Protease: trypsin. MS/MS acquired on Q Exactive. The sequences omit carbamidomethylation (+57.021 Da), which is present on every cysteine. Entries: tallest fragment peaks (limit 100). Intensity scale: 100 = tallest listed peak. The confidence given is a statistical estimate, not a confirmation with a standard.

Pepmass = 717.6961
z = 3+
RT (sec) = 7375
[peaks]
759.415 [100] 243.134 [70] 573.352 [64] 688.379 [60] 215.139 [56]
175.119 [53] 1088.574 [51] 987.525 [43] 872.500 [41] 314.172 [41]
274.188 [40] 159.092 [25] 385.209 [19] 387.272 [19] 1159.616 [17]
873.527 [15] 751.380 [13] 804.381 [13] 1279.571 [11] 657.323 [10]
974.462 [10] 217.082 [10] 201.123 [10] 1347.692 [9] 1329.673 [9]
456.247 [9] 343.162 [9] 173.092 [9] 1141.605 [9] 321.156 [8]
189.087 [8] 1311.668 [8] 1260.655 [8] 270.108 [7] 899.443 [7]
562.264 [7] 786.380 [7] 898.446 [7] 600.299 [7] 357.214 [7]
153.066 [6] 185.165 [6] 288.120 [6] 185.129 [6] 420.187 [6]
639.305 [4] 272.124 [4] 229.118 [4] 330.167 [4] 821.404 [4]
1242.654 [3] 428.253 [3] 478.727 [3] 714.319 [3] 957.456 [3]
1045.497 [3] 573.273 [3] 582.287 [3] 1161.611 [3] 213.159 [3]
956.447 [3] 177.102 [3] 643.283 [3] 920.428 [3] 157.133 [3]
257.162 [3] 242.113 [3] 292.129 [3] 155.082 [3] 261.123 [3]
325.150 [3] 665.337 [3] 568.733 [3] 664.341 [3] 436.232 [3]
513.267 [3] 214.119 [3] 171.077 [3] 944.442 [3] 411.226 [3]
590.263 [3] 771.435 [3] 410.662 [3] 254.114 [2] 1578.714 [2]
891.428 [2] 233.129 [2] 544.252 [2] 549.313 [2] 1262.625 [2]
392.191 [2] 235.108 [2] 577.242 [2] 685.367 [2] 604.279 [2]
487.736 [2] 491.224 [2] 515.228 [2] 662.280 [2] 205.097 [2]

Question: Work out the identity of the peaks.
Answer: 175.119: y1; 274.188: y2; 387.272: y3; 573.352: y4; 688.379: y5; 759.415: y6; 872.500: y7; 987.525: y8; 1088.574: y9; 1159.616: y10; 1260.655: y11; 1347.692: y12; 243.134: b2; 314.172: b3; 385.209: b4; 456.247: b5; 513.267: b6; 600.299: b7; 657.323: b8; 891.428: b10; 1279.571: b14; 257.162: y2-17; 1141.605: y10-18; 1242.654: y11-18; 1329.673: y12-18; 582.287: b7-18; 639.305: b8-18; 786.380: b9-18; 974.462: b11-18; 1045.497: b12-18; 215.139: a2; 357.214: a4; 428.253: a5; 155.082: int. TA-18; 157.133: int. LA-28; 171.077: int. ST-18; 173.092: int. TA; 177.102: int. GF-28; 185.129: int. LA; 185.165: int. LV-28; 189.087: int. ST; 201.123: int. DL-28; 205.097: int. GF; 213.159: int. LV; 214.119: int. AAA; 217.082: int. TD; 229.118: int. DL; 235.108: int. FS; 254.114: int. EAA-18; 270.108: int. ATD-18; 272.124: int. EAA; 288.120: int. ATD; 292.129: int. SGF; 330.167: int. TDL; 343.162: int. EAAA; 159.092: immonium W

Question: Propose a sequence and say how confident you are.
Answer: LEAAAGSGFSTATDLADWLVR (0.99)

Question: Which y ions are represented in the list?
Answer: y1, y2, y3, y4, y5, y6, y7, y8, y9, y10, y11 and y12.

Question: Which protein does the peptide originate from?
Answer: Argininosuccinate lyase (argH, A1B3M0), residues 363 to 383.

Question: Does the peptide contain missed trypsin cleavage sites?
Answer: Missed sites: 0.